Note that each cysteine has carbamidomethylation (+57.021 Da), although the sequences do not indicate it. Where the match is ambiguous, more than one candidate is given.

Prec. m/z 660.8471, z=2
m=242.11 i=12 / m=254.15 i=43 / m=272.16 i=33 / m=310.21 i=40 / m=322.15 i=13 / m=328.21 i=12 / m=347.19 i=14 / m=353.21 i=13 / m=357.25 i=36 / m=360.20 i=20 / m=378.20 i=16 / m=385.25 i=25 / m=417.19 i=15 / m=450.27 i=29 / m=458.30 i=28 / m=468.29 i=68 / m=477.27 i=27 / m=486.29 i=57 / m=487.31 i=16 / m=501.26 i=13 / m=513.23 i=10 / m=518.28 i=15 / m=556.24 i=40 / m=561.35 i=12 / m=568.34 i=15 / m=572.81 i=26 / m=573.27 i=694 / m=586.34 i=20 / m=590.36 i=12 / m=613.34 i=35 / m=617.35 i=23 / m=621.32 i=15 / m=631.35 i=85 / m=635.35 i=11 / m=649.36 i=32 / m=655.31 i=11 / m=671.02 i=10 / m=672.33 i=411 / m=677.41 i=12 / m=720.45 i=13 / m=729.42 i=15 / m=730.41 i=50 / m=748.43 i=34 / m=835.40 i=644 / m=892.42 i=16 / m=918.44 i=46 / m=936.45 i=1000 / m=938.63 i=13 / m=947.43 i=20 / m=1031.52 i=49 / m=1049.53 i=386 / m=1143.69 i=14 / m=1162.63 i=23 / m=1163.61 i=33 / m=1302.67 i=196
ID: ASLLTYVPEGDR
Confidence: near certain
Modifications: none; Chemical formula: C58H93N15O20; Calculated mass: 1319.6721 Da; Mass error: +5.7 ppm; Explained intensity: 83%; Backbone bonds with an ion: 6 of 11; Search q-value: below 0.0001
Assigned peaks: 254.15 b3-H2O | 272.16 b3 | 385.25 b4 | 458.30 a5 | 468.29 b5-H2O | 477.27 int(LTYV) | 486.29 b5 | 556.24 y5-NH3 | 572.81 y10-H2O++ | 573.27 y5 | 631.35 b6-H2O | 649.36 b6 | 655.31 y6-NH3 | 672.33 y6 | 730.41 b7-H2O | 748.43 b7 | 835.40 y7 | 918.44 y8-H2O | 936.45 y8 | 1031.52 y9-H2O | 1049.53 y9 | 1162.63 y10

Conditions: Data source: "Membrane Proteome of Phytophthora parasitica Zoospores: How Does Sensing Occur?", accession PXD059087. The sample originates from Phytophthora nicotianae. Proteins were cut into peptides with trypsin. Source instrument: timsTOF Pro.